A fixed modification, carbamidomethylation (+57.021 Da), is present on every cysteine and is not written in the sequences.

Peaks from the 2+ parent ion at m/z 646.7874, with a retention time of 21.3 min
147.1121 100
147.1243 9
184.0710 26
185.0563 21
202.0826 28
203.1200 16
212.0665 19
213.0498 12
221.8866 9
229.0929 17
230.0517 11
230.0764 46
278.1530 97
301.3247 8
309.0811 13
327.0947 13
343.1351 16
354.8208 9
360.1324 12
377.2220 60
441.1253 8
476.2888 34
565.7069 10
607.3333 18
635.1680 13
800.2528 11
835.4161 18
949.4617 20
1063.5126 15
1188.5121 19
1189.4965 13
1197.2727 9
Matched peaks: 147.1121 -> y1, 278.1530 -> y2, 377.2220 -> y3, 476.2888 -> y4, 607.3333 -> y5, 835.4161 -> y7, 949.4617 -> y8, 1063.5126 -> y9, 230.0764 -> b2, 212.0665 -> b2-H2O, 213.0498 -> b2-NH3, 327.0947 -> b3-NH3, 800.2528 -> b7-NH3, 202.0826 -> a2, 229.0929 -> int(NN), 343.1351 -> int(NNN), 360.1324 -> int(NNM)
ID: NDNNNNMVVMK - very high
Mods: none | Chemical formula: C50H85N17O19S2 | Calculated monoisotopic mass: 1291.5649 Da | Matched intensity: 74% | Cleavages seen: 8 of 10 | Order not fixed by the main ion series: N1-D2

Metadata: Digested with trypsin. Fragmentation used: HCD.